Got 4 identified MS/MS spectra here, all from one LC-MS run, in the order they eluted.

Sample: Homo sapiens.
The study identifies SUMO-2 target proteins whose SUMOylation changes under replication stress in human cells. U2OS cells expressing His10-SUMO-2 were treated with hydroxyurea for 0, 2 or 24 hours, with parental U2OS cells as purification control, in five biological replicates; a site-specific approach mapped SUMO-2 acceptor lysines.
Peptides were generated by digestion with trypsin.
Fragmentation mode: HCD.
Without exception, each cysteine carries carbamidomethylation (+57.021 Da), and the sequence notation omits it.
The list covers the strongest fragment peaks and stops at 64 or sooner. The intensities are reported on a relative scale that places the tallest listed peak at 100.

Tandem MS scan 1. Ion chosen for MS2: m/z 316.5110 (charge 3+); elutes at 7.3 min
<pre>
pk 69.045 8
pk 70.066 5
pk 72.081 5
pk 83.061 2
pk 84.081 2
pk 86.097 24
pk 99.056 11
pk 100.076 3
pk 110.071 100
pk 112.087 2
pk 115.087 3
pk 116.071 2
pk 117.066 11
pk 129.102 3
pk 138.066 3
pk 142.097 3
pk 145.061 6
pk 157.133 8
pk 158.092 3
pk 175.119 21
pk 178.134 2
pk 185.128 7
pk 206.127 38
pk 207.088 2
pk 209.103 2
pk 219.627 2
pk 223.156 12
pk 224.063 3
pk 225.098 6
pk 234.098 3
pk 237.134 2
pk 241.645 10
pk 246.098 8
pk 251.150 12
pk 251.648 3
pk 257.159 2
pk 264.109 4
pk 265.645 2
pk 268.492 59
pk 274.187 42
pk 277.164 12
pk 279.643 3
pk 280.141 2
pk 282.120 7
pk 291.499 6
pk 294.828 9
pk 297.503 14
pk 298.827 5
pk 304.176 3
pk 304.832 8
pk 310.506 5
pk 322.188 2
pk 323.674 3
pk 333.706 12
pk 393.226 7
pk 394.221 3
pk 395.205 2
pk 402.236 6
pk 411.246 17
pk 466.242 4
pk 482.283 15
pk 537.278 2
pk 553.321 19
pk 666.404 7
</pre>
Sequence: GSHLAAHVR, 0.99
Mods: none
Mass error: +1.6 ppm
Source protein: Zinc finger protein 316 (ZNF316, A6NFI3)
Annotated peaks: 72.08 is immonium V; 86.10 is immonium L/I; 110.07 is immonium H; 112.09 is immonium R-NH3; 117.07 is a2; 145.06 is b2; 157.13 is int(LA-CO); 158.09 is y1-NH3; 175.12 is y1; 185.13 is int(LA); 206.13 is y3^2; 207.09 is int(SH-H2O); 209.10 is int(AH); 223.16 is int(HL-CO); 225.10 is int(SH); 237.13 is int(HV); 241.65 is y4^2; 251.15 is int(HL); 257.16 is y2-NH3; 264.11 is b3-H2O; 268.49 is y7^3; 274.19 is y2; 277.16 is y5^2; 280.14 is int(AAH); 282.12 is b3; 297.50 is y8^3; 310.51 is p-H2O^3; 322.19 is int(HLA); 333.71 is y6^2; 393.23 is int(HLAA); 394.22 is y3-NH3; 395.21 is b4; 402.24 is y7^2; 411.25 is y3; 466.24 is b5; 482.28 is y4; 537.28 is b6; 553.32 is y5; 666.40 is y6

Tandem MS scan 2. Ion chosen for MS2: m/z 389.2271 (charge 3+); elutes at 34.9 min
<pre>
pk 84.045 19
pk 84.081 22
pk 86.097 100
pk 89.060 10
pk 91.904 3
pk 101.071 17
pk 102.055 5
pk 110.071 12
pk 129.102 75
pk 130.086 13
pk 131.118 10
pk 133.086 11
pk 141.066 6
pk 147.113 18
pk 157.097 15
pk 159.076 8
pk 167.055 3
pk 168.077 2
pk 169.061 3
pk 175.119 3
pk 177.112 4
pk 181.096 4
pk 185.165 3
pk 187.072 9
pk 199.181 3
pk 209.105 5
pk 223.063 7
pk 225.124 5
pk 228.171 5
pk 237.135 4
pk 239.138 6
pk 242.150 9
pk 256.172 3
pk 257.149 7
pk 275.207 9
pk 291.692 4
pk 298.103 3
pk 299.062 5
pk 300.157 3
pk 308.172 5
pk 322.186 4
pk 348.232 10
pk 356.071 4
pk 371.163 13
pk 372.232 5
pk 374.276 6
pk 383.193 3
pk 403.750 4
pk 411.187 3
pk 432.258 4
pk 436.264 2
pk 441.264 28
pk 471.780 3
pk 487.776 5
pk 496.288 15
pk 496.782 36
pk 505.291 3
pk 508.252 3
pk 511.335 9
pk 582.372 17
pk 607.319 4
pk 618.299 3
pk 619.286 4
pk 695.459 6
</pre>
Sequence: [+43.0058]-LQGEIAHVKK, 0.99
Mods: carbamylation on the N-terminus
Mass error: -1.7 ppm
Source protein: Keratin, type II cytoskeletal 2 epidermal (KRT2, P35908)
Annotated peaks: 84.05 is immonium E-H2O; 84.08 is immonium K-NH3; 86.10 is immonium L/I; 101.07 is immonium Q; 102.06 is immonium E; 110.07 is immonium H; 129.10 is a1; 130.09 is y1-NH3; 147.11 is y1; 157.10 is b1; 159.08 is int(GE-CO); 169.06 is int(GE-H2O); 187.07 is int(GE); 209.11 is int(AH); 228.17 is int(VK); 237.14 is int(HV); 256.17 is y4^2; 275.21 is y2; 291.69 is y5^2; 300.16 is int(GEI); 308.17 is int(AHV); 322.19 is int(IAH); 348.23 is y6^2; 374.28 is y3; 403.75 is y7-H2O^2; 432.26 is y8-H2O^2; 436.26 is int(AHVK); 441.26 is y8^2; 496.29 is y9-H2O^2; 496.78 is y9-NH3^2; 505.29 is y9^2; 511.34 is y4; 582.37 is y5; 695.46 is y6

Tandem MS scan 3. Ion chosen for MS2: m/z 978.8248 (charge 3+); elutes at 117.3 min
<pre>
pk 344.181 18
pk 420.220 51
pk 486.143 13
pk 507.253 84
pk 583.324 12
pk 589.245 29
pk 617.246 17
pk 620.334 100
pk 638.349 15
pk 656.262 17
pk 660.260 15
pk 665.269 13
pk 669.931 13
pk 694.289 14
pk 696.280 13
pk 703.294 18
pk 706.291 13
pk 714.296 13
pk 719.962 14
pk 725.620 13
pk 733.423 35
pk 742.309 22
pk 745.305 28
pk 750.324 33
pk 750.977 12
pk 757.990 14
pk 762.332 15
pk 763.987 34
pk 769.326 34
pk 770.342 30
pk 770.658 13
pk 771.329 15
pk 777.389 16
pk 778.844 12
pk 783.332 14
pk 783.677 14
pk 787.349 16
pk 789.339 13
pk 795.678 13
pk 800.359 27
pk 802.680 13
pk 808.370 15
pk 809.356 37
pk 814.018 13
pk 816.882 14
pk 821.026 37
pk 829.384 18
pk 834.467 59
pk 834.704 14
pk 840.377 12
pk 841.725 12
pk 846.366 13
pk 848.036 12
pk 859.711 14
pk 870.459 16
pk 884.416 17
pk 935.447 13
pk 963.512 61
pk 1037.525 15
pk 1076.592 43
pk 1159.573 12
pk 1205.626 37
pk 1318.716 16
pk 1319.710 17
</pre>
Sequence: SEDDGIGIEELDTLQLELETLLSSASR via the M+1 peak, 0.90
Mods: none
Source protein: Transcriptional adapter 3 (TADA3, O75528)
Annotated peaks: 344.18 is int(LET); 420.22 is y4; 486.14 is b5-H2O; 507.25 is y5; 589.25 is a6; 617.25 is b6; 620.33 is y6; 656.26 is b7-H2O; 733.42 is y7; 769.33 is b8-H2O; 787.35 is b8; 834.47 is y8; 963.51 is y9; 1076.59 is y10; 1205.63 is y11; 1318.72 is y12; 1319.71 is y12 M+1

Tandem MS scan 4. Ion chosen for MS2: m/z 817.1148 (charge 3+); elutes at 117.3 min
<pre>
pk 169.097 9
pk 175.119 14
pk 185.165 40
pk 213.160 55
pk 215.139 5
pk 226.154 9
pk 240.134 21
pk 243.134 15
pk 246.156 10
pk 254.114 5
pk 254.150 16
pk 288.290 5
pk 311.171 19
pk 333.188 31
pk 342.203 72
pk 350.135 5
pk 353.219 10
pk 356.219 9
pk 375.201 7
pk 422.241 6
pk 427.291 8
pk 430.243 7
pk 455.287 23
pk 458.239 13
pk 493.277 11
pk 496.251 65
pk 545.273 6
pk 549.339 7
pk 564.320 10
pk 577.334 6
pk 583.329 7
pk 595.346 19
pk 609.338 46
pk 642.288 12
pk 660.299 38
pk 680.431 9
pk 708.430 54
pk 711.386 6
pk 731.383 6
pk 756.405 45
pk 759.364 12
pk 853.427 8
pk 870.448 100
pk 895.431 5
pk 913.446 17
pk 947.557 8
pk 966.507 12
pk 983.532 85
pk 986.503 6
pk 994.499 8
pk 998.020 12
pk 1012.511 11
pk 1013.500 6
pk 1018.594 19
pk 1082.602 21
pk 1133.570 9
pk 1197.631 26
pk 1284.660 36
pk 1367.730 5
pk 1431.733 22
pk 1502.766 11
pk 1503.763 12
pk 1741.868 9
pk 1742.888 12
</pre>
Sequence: VLELPGVPAAAFSDVLNFIYSAR, 0.99
Mods: none
Mass error: +7.0 ppm
Source protein: Zinc finger and BTB domain-containing protein 4 (ZBTB4, Q9P1Z0)
Annotated peaks: 169.10 is int(PA); 175.12 is y1; 185.17 is a2; 213.16 is b2; 215.14 is int(LE-CO); 240.13 is int(PAA); 243.13 is int(LE); 246.16 is y2; 254.15 is int(PGV); 311.17 is int(PAAA); 333.19 is y3; 342.20 is b3; 350.14 is int(FSD); 356.22 is int(LEL); 375.20 is int(LNF); 422.24 is int(PGVPA); 427.29 is a4; 455.29 is b4; 458.24 is int(PAAAF); 493.28 is int(PGVPAA); 496.25 is y4; 545.27 is int(PAAAFS); 609.34 is y5; 680.43 is a7; 708.43 is b7; 756.41 is y6; 853.43 is y7-NH3; 870.45 is y7; 947.56 is b10; 966.51 is y8-NH3; 983.53 is y8; 998.02 is y19^2; 1018.59 is b11; 1082.60 is y9; 1197.63 is y10; 1284.66 is y11; 1367.73 is b14; 1431.73 is y12; 1502.77 is y13; 1503.76 is y13 M+1